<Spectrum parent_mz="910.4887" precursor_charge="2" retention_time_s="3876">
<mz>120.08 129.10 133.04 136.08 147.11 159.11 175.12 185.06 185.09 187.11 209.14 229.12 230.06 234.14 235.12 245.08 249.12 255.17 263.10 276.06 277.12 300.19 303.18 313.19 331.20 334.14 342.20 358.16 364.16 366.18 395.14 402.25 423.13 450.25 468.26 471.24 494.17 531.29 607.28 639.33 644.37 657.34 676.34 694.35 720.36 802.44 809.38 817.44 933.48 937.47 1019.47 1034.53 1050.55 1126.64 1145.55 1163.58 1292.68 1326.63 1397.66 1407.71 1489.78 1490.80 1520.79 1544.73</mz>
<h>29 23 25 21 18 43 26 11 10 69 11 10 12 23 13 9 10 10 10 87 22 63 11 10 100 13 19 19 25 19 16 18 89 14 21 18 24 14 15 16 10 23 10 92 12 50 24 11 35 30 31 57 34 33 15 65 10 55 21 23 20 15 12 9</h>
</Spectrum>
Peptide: SVLLDEILKDPEHPSK (secure, 99%)
Calculated mass: 1818.9727 Da
Mass error: -5.4 ppm
Explained intensity: 49%
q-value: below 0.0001
Protein: WD repeat-containing protein 35 (Wdr35, Q8BND3)
Measured neutral mass: 1818.963 Da
Order not fixed by the main ion series: S1-V2, P11-E12
Peak annotations: 147.11 = y1; 234.14 = y2; 331.20 = y3; 468.26 = y4; 694.35 = y6; 809.38 = y7; 937.47 = y8; 1050.55 = y9; 1292.68 = y11; 1407.71 = y12; 1520.79 = y13; 817.44 = y14++; 187.11 = b2; 300.19 = b3; 657.34 = b6; 1126.64 = b10; 1489.78 = b13; 129.10 = y1-H2O; 313.19 = y3-H2O; 450.25 = y4-H2O; 676.34 = y6-H2O; 639.33 = b6-H2O; 159.11 = a2; 185.09 = int. PS; 229.12 = int. LD; 235.12 = int. HP; 245.08 = int. DE; 342.20 = int. LLD; 358.16 = int. LDE; 364.16 = int. PEH; 471.24 = int. LLDE

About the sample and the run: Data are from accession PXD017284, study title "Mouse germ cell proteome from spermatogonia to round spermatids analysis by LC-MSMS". Source species: Mus musculus. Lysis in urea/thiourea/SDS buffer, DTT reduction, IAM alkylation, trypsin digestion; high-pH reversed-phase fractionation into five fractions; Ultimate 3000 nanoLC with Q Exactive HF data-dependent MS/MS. Sample conditions: material: male germ cells; time: round spermatids; fraction: fraction 1. The proteins were cleaved with trypsin. MS/MS on Q Exactive HF, fragmentation by HCD.